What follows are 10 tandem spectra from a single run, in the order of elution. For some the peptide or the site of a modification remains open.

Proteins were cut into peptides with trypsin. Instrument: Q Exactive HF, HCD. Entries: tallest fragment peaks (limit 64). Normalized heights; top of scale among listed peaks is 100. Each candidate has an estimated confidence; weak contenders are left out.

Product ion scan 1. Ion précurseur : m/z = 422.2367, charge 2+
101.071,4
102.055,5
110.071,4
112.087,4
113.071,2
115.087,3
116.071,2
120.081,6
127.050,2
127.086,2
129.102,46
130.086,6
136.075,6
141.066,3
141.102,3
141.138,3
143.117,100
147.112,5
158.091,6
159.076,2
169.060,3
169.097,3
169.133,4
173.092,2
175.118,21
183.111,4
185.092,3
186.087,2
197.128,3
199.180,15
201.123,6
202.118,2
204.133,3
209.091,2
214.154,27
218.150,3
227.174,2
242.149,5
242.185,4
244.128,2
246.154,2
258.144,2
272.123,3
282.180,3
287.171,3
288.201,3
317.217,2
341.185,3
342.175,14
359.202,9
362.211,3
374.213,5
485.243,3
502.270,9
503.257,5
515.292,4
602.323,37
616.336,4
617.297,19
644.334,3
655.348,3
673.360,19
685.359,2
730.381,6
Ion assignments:
101.071,Q immonium
112.087,R-NH3 immonium
158.091,y1-NH3+
175.118,y1+
199.180,a2+
227.174,b2+
246.154,y2+
374.213,y3+
485.243,y4-NH3+
502.270,y4+
617.297,y5+
730.381,y6+
Peptide candidates: {"LLDQQAR": 0.50, "ILNQEAR": 0.40}
The evidence is split between these peptides.

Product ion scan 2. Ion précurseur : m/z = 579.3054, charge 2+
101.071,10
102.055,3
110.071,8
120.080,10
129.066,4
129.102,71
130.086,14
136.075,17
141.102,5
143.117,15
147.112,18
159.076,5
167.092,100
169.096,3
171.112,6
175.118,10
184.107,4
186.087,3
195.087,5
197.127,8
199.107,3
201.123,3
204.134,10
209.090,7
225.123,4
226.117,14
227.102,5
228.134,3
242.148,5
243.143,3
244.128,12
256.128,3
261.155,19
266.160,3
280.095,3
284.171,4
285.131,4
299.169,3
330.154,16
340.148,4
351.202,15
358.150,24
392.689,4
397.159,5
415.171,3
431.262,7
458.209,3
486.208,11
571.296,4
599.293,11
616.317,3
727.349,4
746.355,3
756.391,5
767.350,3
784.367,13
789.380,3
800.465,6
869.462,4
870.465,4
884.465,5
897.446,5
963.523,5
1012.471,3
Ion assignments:
101.071,Q immonium
110.071,H immonium
129.066,int(GA)
129.102,y1-H2O+
130.086,y1-NH3+
136.075,Y immonium
143.117,int(GL-CO)
147.112,y1+
167.092,a1+
171.112,int(GL)
186.087,int(QG)
228.134,int(LN)
242.148,int(LQ)
243.143,y2-H2O+
244.128,y2-NH3+
261.155,y2+
299.169,int(LQG)
330.154,a2+
358.150,b2+
392.689,b7++
397.159,b3-H2O+
415.171,b3+
431.262,y4+
458.209,a4+
486.208,b4+
571.296,a5+
599.293,b5+
727.349,b6+
767.350,b7-NH3+
784.367,b7+
800.465,y8+
869.462,a8+
870.465,a8+ isotope
897.446,b8+
963.523,y9+
Peptide candidates: {"H(cam)YGALQGLNK": 0.60, "(cam)-HYGALQGLNK": 0.30}
Same sequence; the site is what is uncertain.

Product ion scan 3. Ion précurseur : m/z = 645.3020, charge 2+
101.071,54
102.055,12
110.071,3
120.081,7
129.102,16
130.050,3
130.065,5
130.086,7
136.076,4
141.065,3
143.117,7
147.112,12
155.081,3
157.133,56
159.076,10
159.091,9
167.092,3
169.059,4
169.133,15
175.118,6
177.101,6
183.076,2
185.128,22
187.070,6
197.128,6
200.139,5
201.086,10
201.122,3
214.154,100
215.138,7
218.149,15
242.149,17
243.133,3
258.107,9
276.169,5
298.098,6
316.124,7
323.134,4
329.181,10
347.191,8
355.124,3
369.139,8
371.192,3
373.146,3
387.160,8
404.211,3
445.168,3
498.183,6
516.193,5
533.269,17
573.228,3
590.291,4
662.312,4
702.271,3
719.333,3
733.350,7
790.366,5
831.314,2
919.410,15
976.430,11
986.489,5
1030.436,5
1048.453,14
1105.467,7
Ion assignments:
101.071,a1+
102.055,E immonium
129.102,y1-H2O+
130.086,y1-NH3+
147.112,y1+
159.076,int(EG-CO)
159.091,W immonium
169.059,int(EG-H2O)
183.076,int(EA-H2O)
187.070,int(EG)
200.139,y2-H2O+
201.086,int(EA)
201.122,y2-NH3+
214.154,a2+
215.138,int(LE-CO)
218.149,y2+
242.149,b2+
243.133,int(LE)
258.107,int(GEA)
329.181,y3-H2O+
347.191,y3+
371.192,b3+
445.168,int(EWE)
533.269,y4+
662.312,y5+
733.350,y6+
919.410,y8+
1030.436,y9-H2O+
1048.453,y9+
Peptide candidates: {"(cam)-ALEGEAEWEAK": 0.70, "anything else": 0.30}

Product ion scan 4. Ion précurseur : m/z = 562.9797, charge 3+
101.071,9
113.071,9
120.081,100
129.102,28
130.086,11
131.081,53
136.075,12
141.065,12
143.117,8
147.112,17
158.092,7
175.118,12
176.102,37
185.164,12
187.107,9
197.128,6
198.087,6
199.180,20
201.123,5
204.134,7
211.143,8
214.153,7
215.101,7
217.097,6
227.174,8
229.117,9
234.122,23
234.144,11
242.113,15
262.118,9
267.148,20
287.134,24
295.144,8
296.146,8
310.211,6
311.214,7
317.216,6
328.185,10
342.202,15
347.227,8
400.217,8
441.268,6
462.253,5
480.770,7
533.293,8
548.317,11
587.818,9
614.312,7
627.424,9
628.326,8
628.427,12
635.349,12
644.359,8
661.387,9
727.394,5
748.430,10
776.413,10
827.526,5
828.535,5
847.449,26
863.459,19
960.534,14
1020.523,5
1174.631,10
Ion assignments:
101.071,Q immonium
129.102,y1-H2O+
130.086,y1-NH3+
131.081,a1+
147.112,y1+
234.144,y2+
267.148,y5++
287.134,b2+
328.185,int(IDV)
342.202,int(LID)
347.227,y3+
400.217,b3+
441.268,int(LIDV)
462.253,y4+
480.770,y9++
533.293,y5+
587.818,y11++
628.326,b5+
635.349,y12-H2O++
644.359,y12++
661.387,y6+
727.394,b6+
776.413,y7+
847.449,y8+
960.534,y9+
1174.631,y11+
Peptide candidates: {"(cam)-TQLIDVIADKADLSK": 0.70, "anything else": 0.30}

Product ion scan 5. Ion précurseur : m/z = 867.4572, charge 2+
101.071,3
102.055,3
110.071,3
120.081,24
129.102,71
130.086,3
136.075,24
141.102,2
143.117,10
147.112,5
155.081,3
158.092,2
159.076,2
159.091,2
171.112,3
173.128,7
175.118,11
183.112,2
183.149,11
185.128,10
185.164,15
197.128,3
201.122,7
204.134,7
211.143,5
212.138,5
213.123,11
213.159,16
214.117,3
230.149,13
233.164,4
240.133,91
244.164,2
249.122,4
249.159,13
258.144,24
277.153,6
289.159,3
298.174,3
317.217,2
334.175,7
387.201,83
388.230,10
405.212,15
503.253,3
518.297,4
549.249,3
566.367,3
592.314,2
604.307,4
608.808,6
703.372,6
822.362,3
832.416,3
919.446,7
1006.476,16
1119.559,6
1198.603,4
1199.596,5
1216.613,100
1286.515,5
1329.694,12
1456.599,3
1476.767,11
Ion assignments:
102.055,E immonium
120.081,F immonium
129.102,a1+
158.092,y1-NH3+
173.128,int(IS-CO)
175.118,y1+
183.112,int(IS-H2O)
183.149,int(LP-CO)
201.122,int(IS)
211.143,int(LP)
214.117,int(VN)
230.149,a2+
240.133,b2-H2O+
249.122,int(TF)
258.144,b2+
289.159,y2+
298.174,int(PIS)
387.201,b3-H2O+
388.230,y3+
405.212,b3+
503.253,y4+
518.297,b4+
604.307,y5+
608.808,y11++
703.372,y6+
832.416,y7+
919.446,y8+
1006.476,y9+
1119.559,y10+
1198.603,y11-H2O+
1199.596,y11-NH3+
1216.613,y11+
1329.694,y12+
1476.767,y13+
Peptide candidates: {"(cam)-VTFLPISSEVTDVNR": 0.70, "anything else": 0.30}

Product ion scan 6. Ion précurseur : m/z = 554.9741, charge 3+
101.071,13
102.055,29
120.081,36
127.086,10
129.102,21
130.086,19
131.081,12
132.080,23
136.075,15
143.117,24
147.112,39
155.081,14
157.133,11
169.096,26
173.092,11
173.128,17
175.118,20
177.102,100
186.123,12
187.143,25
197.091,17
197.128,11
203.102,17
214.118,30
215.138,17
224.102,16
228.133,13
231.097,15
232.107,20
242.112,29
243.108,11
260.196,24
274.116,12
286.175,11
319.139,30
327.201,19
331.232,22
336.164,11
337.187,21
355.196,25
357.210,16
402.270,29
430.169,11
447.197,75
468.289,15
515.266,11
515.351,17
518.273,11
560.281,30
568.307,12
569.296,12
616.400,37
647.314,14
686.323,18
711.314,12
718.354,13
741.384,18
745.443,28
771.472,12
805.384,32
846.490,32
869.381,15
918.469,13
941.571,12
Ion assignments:
101.071,Q immonium
102.055,E immonium
120.081,F immonium
129.102,y1-H2O+
130.086,y1-NH3+
147.112,y1+
177.102,a1+
187.143,int(LT-CO)
197.128,int(LT-H2O)
203.102,int(TE-CO)
215.138,int(LT)
231.097,int(TE)
243.108,int(NQ)
260.196,y2+
286.175,int(TLA)
319.139,b2+
331.232,y3+
357.210,int(TLAA)
402.270,y4+
430.169,b3-NH3+
447.197,b3+
515.351,y5+
560.281,b4+
616.400,y6+
686.323,b6-H2O+
745.443,y7+
846.490,y8+
918.469,b8+
941.571,y9-H2O+
Peptide candidates: {"(cam)-FNQIGSLTETLAAIK": 0.75, "anything else": 0.25}

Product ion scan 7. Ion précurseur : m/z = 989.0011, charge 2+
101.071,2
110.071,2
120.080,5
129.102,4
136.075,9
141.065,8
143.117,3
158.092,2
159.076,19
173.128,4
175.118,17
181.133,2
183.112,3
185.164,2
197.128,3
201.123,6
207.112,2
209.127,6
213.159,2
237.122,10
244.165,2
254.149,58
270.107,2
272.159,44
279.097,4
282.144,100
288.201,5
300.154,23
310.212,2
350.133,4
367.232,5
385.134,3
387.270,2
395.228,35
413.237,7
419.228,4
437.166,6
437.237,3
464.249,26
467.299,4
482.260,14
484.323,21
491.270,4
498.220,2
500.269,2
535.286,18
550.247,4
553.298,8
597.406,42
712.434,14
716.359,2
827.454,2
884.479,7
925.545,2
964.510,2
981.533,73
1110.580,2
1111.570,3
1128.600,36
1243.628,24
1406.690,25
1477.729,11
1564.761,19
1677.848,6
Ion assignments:
120.080,F immonium
136.075,Y immonium
158.092,y1-NH3+
159.076,a1+
173.128,int(LS-CO)
175.118,y1+
183.112,int(LS-H2O)
185.164,int(VI-CO)
197.128,int(PV)
201.123,int(LS)
213.159,int(VI)
270.107,int(PGD)
272.159,a2+
279.097,int(YD)
282.144,b2-H2O+
288.201,y2+
300.154,b2+
310.212,int(LPV)
350.133,int(AYD)
385.134,int(PGDD)
387.270,y3+
395.228,b3-H2O+
413.237,b3+
437.166,int(SAYD)
467.299,y4-NH3+
482.260,b4-H2O+
484.323,y4+
491.270,y9++
498.220,int(PGDDL)
500.269,b4+
553.298,b5-H2O+
597.406,y5+
712.434,y6+
716.359,b6-H2O+
827.454,y7+
884.479,y8+
964.510,y9-NH3+
981.533,y9+
1110.580,y10-H2O+
1111.570,y10-NH3+
1128.600,y10+
1243.628,y11+
1406.690,y12+
1477.729,y13+
1564.761,y14+
1677.848,y15+
Peptide candidates: {"(cam)-ELLSAYDFPGDDLPVIR": 0.35, "E(cam)LLSAYDFPGDDLPVIR": 0.25, "anything else": 0.40}
Same sequence; the site is what is uncertain.

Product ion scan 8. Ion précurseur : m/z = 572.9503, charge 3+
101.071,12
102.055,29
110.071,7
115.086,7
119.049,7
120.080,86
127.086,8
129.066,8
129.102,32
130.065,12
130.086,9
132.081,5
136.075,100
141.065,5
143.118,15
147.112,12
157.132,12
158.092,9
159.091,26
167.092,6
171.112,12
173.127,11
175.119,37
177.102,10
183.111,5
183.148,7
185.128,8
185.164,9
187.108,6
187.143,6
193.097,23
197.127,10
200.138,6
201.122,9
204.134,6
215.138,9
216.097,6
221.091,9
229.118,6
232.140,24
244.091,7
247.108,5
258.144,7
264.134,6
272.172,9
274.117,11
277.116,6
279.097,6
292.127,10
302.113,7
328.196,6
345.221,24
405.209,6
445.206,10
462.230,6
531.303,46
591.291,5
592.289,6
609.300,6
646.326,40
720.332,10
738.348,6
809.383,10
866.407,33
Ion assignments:
101.071,a1+
102.055,E immonium
120.080,F immonium
136.075,Y immonium
143.118,int(LG-CO)
158.092,y1-NH3+
159.091,W immonium
171.112,int(LG)
175.119,y1+
193.097,int(GY-CO)
221.091,int(GY)
232.140,y2+
264.134,a2+
274.117,b2-H2O+
277.116,int(FE)
279.097,int(YD)
292.127,b2+
302.113,int(DW)
328.196,y3-NH3+
345.221,y3+
405.209,b3+
445.206,b4-NH3+
462.230,b4+
531.303,y4+
591.291,b5-H2O+
609.300,b5+
646.326,y5+
720.332,b6-H2O+
738.348,b6+
809.383,y6+
866.407,y7+
Peptide candidates: {"QYLGFELGYDWLGR": 0.99}
PTMs: none | Calculated monoisotopic mass: 1715.8308 Da | Matched intensity: 70% | Backbone bonds with an ion: 12 of 13

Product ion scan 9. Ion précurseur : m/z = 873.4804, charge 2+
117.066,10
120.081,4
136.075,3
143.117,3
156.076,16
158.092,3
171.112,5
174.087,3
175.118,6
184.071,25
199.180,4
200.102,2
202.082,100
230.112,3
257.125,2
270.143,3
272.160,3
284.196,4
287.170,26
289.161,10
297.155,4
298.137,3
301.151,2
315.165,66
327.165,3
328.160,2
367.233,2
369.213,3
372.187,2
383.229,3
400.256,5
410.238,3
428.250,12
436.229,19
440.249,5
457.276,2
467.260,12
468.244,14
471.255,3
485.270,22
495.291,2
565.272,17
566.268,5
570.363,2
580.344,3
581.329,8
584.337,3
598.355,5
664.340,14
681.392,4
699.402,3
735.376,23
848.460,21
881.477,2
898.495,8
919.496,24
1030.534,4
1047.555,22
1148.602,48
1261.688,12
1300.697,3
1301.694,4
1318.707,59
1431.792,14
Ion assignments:
117.066,a1+
120.081,F immonium
143.117,int(GL-CO)
158.092,y1-NH3+
171.112,int(GL)
174.087,a2+
175.118,y1+
184.071,b2-H2O+
200.102,int(QA)
202.082,b2+
230.112,int(TQ)
272.160,int(GLT)
284.196,int(GLI)
287.170,a3+
289.161,y3+
297.155,b3-H2O+
301.151,int(TQA)
315.165,b3+
400.256,a4+
410.238,b4-H2O+
428.250,b4+
436.229,y4+
457.276,a5+
467.260,b5-H2O+
485.270,b5+
565.272,y5+
570.363,a6+
580.344,b6-H2O+
598.355,b6+
664.340,y6+
681.392,b7-H2O+
699.402,b7+
735.376,y7+
848.460,y8+
881.477,b9-NH3+
898.495,b9+
919.496,y9+
1030.534,y10-NH3+
1047.555,y10+
1148.602,y11+
1261.688,y12+
1300.697,y13-H2O+
1301.694,y13-H2O+ isotope
1318.707,y13+
1431.792,y14+
Peptide candidates: {"(cam)-SGLIGLTQALAVEFGGR": 0.35, "anything else": 0.65}

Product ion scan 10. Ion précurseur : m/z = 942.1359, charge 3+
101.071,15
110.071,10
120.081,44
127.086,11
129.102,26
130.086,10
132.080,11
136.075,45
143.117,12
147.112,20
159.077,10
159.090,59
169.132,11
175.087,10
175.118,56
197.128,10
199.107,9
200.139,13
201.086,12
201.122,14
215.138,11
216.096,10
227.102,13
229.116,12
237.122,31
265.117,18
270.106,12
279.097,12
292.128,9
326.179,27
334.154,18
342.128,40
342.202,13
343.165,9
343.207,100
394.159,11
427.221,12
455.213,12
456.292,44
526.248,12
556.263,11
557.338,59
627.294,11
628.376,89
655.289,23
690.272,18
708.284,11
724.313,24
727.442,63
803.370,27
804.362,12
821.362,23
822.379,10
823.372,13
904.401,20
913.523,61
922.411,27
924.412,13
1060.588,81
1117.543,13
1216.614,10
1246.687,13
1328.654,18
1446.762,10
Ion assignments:
120.081,F immonium
136.075,Y immonium
159.090,W immonium
175.118,y1+
197.128,int(LT-H2O)
199.107,int(TP)
201.086,int(AE)
201.122,int(DI-CO)
215.138,int(LT)
227.102,int(PE)
229.116,int(DI)
237.122,a2+
265.117,b2+
326.179,y3-NH3+
334.154,int(FW)
342.128,int(PED)
343.207,y3+
394.159,b3+
455.213,int(PEDI)
456.292,y4+
526.248,int(PEDIA)
557.338,y5+
628.376,y6+
655.289,int(PEDIAE)
690.272,b7-H2O+
708.284,b7+
727.442,y7+
821.362,b8+
904.401,b9-H2O+
913.523,y8+
922.411,b9+
1060.588,y9+
1246.687,y11+
1446.762,y13+
Peptide candidates: {"TYEGADALTPEDIAESVFWVATLPAR via the M+2 peak": 0.99}
PTMs: none | Calculated monoisotopic mass: 2821.3810 Da | Matched intensity: 73% | Backbone bonds with an ion: 15 of 25